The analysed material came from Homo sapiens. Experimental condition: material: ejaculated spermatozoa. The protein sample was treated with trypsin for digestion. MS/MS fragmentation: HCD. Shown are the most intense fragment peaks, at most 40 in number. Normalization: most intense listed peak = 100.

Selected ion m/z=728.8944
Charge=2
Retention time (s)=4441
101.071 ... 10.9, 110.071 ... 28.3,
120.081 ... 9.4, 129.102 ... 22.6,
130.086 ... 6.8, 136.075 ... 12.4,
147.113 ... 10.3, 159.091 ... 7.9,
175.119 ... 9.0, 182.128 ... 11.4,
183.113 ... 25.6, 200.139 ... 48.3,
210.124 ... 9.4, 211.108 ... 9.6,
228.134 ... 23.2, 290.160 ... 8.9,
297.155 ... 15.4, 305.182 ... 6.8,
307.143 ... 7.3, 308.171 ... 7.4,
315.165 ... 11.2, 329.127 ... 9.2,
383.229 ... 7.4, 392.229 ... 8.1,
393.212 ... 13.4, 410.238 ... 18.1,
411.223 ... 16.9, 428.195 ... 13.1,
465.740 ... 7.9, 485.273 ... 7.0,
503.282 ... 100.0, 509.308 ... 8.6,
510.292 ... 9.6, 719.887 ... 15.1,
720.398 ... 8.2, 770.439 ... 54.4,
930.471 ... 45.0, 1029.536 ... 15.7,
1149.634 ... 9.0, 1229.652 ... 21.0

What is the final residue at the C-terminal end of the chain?
Lysine, symbol K.

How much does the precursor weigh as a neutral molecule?
In daltons, 1455.774, from (m/z − 1.00728) × 2.

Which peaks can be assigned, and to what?
147.113 → y1+ +K
305.182 → y3+ +SA
503.282 → y5+ +PT
770.439 → y8+ +PAV
930.471 → y9+ +C(cam)
465.740 → y9++
1029.536 → y10+ +V
1229.652 → y12+ +SL
228.134 → b2+ +QV
315.165 → b3+ +S
129.102 → y1-H2O+
130.086 → y1-NH3+
485.273 → y5-H2O+
210.124 → b2-H2O+
211.108 → b2-NH3+
297.155 → b3-H2O+
410.238 → b4-H2O+
411.223 → b4-NH3+
509.308 → b5-H2O+
510.292 → b5-NH3+
101.071 → a1+
200.139 → a2+
719.887 → precursor-H2O++
329.127 → internal-C(cam)PA
428.195 → internal-VC(cam)PA

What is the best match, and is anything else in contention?
1) QVSLVC(cam)PAVPTSAK (near certain, 99%)

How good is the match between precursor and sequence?
Compared with the calculated m/z (728.8951), the error amounts to -0.9 ppm.

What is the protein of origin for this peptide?
Spermatogenesis-associated protein 31D1 (SPATA31D1, Q6ZQQ2), residues 1534 to 1547.